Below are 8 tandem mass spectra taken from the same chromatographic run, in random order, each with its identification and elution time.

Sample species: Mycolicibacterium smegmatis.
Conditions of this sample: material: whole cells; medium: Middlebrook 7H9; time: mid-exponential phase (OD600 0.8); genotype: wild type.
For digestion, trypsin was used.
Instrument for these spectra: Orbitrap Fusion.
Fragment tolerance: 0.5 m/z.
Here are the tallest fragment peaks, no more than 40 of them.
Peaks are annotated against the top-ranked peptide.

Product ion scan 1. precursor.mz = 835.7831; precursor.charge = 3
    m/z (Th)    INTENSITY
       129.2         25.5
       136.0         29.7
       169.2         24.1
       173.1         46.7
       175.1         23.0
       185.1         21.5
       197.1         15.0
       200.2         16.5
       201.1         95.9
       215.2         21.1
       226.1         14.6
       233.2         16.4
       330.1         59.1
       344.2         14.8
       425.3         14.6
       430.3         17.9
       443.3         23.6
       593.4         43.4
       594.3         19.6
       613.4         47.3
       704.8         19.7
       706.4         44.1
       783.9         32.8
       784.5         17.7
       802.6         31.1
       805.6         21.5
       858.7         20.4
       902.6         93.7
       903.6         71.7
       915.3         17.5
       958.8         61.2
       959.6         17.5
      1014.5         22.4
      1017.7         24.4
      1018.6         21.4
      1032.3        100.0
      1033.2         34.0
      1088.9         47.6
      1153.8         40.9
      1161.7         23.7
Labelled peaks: y1 (175.1) | y4 (430.3) | y5 (593.4) | y6 (706.4) | y7 (805.6) | y8 (902.6) | y9 (1017.7) | y15(2+) (858.7) | y16(2+) (915.3) | y17(2+) (958.8) | y18(2+) (1032.3) | y19(2+) (1088.9) | b2 (201.1) | b3 (330.1) | b4 (443.3) | b14(2+) (802.6) | y2-NH3 (215.2) | b4-H2O (425.3) | a2 (173.1) | immonium Y (136.0) | y5 M+1 (594.3)
Sequence: AEELFSLLRDEGKDPVLYVVGR [firm]
RT (min): 96.9

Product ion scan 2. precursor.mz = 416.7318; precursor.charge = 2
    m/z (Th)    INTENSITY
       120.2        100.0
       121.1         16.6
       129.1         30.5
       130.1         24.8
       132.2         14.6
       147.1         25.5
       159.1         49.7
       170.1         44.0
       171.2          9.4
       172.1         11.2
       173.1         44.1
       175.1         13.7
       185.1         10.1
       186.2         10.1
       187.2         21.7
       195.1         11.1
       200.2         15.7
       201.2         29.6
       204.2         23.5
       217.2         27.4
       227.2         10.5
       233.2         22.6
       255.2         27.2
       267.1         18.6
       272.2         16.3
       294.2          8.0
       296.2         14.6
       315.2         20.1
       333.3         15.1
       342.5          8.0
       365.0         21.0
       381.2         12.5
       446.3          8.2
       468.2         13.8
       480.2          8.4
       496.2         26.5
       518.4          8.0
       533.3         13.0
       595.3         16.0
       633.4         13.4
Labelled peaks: y1 (147.1) | y2 (204.2) | y3 (333.3) | y4 (446.3) | y5 (533.3) | y5(2+) (267.1) | y1-H2O (129.1) | y2-NH3 (187.2) | a2 (272.2)
Sequence: WLSLEGK [firm]
RT (min): 48.6

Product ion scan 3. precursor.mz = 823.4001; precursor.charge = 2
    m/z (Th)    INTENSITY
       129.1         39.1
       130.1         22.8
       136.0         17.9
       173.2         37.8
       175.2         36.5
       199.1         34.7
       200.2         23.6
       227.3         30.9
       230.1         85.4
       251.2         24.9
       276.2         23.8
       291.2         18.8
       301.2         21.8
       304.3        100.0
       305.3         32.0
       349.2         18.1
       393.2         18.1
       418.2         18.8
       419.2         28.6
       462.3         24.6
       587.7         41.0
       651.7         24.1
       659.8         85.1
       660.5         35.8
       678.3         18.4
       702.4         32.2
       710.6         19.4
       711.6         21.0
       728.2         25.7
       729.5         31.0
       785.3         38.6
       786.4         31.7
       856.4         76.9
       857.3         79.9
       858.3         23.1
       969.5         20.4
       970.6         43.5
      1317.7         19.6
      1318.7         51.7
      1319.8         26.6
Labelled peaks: y1 (175.2) | y2 (304.3) | y3 (419.2) | y6 (728.2) | y7 (785.3) | y8 (856.4) | y9 (969.5) | y12 (1317.7) | y12(2+) (659.8) | b2 (173.2) | b3 (230.1) | a4 (301.2)
Sequence: TAGVPNHLAGPPDDER [firm]
RT (min): 29.7

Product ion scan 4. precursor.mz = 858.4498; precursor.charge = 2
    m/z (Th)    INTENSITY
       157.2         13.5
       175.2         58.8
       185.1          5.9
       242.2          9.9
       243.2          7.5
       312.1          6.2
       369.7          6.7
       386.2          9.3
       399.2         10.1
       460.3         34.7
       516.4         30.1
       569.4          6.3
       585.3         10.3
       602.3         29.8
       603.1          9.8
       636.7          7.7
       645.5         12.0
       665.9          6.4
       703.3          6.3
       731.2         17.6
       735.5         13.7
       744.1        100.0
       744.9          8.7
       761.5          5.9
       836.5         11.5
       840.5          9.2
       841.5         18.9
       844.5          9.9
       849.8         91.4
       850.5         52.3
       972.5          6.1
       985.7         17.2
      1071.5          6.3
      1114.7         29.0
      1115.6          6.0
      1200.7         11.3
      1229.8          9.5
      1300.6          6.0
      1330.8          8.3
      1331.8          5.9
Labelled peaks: y1 (175.2) | y4 (516.4) | y5 (645.5) | y8 (985.7) | y9 (1114.7) | y10 (1229.8) | y11 (1330.8) | y11(2+) (665.9) | y12(2+) (744.1) | b3 (386.2) | b5 (602.3) | b6 (731.2) | b7 (844.5) | b8 (972.5) | b9 (1071.5) | b10 (1200.7) | y1-H2O (157.2) | y3-H2O (399.2) | b5-NH3 (585.3) | a6 (703.3) | precursor-H2O(2+) (849.8) | b5 M+1 (603.1) | y9 M+1 (1115.6) | y11 M+1 (1331.8)
Sequence: NDRTDEIKVEVLER [firm]
RT (min): 38.8

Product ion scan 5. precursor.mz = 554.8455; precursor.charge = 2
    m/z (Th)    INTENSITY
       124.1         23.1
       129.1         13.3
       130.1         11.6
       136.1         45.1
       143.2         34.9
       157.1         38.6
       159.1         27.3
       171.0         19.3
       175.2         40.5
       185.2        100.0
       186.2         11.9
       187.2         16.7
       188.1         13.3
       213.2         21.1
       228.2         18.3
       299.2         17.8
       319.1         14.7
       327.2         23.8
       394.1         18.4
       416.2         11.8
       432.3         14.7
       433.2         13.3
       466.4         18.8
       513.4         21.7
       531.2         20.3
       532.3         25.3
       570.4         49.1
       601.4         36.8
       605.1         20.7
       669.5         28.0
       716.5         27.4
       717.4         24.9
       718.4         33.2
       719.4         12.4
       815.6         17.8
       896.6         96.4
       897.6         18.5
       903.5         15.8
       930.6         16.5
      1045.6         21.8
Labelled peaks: y1 (175.2) | y4 (416.2) | y5 (513.4) | y6 (570.4) | y7 (669.5) | y10 (896.6) | b2 (213.2) | b4 (327.2) | y1-H2O (157.1) | a2 (185.2) | a4 (299.2) | y10 M+1 (897.6)
Sequence: IVGGLVGPGALR [firm]
RT (min): 56.2

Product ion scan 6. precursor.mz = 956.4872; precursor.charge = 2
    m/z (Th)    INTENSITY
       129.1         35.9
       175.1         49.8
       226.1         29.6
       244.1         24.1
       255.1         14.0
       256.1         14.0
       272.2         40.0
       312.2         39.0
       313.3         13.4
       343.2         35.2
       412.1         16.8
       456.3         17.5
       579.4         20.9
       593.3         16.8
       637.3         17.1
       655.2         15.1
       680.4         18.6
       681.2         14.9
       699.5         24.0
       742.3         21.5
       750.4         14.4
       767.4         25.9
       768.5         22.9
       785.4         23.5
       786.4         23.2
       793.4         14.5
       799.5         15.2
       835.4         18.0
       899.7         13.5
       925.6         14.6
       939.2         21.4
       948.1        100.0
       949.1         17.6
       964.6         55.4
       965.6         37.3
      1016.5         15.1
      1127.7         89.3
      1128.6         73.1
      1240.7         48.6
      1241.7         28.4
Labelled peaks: y1 (175.1) | y2 (272.2) | y3 (343.2) | y4 (456.3) | y5 (593.3) | y6 (680.4) | y7 (793.4) | y9 (964.6) | y10 (1127.7) | y11 (1240.7) | y14(2+) (799.5) | b2 (244.1) | b7 (785.4) | y2-NH3 (255.1) | b2-H2O (226.1) | b4-H2O (412.1) | b6-NH3 (655.2) | b7-H2O (767.4) | y9 M+1 (965.6) | y10 M+1 (1128.6) | y11 M+1 (1241.7)
Sequence: ENADNKLYGNLSHLAPR [firm]
RT (min): 44.6

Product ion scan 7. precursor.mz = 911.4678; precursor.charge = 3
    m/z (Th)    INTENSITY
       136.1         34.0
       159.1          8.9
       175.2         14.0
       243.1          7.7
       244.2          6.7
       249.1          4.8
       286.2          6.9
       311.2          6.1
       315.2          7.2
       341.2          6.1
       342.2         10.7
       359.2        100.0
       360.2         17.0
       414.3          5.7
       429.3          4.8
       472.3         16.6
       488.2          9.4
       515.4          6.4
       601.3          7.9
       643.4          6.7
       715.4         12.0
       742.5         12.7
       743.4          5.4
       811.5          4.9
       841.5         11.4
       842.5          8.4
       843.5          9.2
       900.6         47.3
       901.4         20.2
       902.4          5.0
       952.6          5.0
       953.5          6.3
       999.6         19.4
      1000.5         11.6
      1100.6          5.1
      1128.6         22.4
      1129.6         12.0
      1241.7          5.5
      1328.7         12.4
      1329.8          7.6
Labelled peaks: y1 (175.2) | y3 (359.2) | y4 (472.3) | y5 (601.3) | y6 (715.4) | y7 (843.5) | y8 (900.6) | y9 (999.6) | y10 (1128.6) | y11 (1241.7) | b4 (515.4) | b5 (643.4) | b6 (742.5) | b7 (841.5) | b10 (1100.6) | b12 (1328.7) | y3-H2O (341.2) | y3-NH3 (342.2) | b3-H2O (311.2) | immonium Y (136.1) | immonium W (159.1) | y3 M+1 (360.2) | b6 M+1 (743.4) | y8 M+1 (901.4) | y9 M+1 (1000.5) | y10 M+1 (1129.6) | b12 M+1 (1329.8)
Sequence: KTVWQVVSDGLDYIEVGQNEIPSR [firm]
RT (min): 104.3

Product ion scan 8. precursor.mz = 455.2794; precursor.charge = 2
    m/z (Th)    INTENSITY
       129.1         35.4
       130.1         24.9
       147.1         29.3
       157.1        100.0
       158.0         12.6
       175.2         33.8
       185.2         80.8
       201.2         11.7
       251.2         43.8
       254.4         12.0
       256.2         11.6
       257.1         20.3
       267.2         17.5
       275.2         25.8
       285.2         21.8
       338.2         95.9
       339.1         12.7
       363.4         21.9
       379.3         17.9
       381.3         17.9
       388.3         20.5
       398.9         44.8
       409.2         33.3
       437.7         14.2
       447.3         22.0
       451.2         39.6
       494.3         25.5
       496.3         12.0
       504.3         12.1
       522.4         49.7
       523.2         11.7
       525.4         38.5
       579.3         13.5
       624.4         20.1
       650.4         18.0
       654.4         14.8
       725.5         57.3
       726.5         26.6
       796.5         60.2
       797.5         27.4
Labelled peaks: y1 (147.1) | y2 (275.2) | y3 (388.3) | y4 (525.4) | y5 (654.4) | y6 (725.5) | y6(2+) (363.4) | y7 (796.5) | y7(2+) (398.9) | b2 (185.2) | b3 (256.2) | b5 (522.4) | y1-H2O (129.1) | b5-H2O (504.3) | a2 (157.1) | a5 (494.3) | b5 M+1 (523.2) | y6 M+1 (726.5) | y7 M+1 (797.5)
Sequence: LAAEHLKK [firm]
RT (min): 19.7